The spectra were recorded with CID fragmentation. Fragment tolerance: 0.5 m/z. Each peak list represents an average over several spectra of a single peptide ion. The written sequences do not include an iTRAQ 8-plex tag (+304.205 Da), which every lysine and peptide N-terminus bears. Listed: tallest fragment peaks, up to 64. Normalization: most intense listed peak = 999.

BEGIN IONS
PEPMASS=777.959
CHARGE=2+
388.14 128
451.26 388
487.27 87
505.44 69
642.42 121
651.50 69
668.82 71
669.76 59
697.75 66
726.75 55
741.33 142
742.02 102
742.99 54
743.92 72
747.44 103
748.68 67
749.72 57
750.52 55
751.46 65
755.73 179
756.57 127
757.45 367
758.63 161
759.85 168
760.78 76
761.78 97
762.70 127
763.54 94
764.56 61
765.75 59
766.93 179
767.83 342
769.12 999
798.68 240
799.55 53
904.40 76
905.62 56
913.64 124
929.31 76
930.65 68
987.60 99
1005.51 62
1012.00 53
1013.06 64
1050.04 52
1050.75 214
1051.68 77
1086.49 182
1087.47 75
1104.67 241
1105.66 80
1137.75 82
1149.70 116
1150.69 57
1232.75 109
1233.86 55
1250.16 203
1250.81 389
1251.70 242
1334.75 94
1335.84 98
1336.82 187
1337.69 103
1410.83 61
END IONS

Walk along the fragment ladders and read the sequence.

For the precursor at m/z 777.959 in charge state 2+, the neutral mass is 1553.903 Da.

Stepping through the y ions from the C-terminus, beginning from water plus a proton (19.018):
y1 451.26: +432.24 = K(+304.21)
y3 651.50: +200.24 = a gap, perhaps A + E, or C + P, or L/I + S, or T + V
y4 798.68: +147.18 = F
y5 913.64: +114.96 = D
y6 1050.75: +137.11 = H
y7 1149.70: +98.95 = V
Delta mass, final y ion to intact peptide (MH+): 405.21 = T with the terminal +304.21

Stepping through the b ions from the N-terminus, beginning from a proton (1.007):
b2 505.44: +504.43 = a gap, perhaps A + E, or C + P, or L/I + S, or T + V, after taking off the terminal +304.21
b3 642.42: +136.98 = H
b4 757.45: +115.03 = D
b5 904.40: +146.95 = F
b6 1005.51: +101.11 = T
b7 1104.67: +99.16 = V
From the final b ion to the whole peptide (MH+ minus water): 432.23 = K(+304.21)

The matched peptide reads TVHDFTVK and has a calculated mass of 1553.903 Da.

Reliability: firm
Identified fragments:
451.26,y1
487.27,b2-H2O
505.44,b2
642.42,b3
651.50,y3
757.45,b4
758.63,b4 iso1
769.12,precursor-H2O^2
798.68,y4
799.55,y4 iso1
904.40,b5
913.64,y5
987.60,b6-H2O
1005.51,b6
1050.75,y6
1051.68,y6 iso1
1104.67,b7
1105.66,b7 iso1
1149.70,y7
1150.69,y7 iso1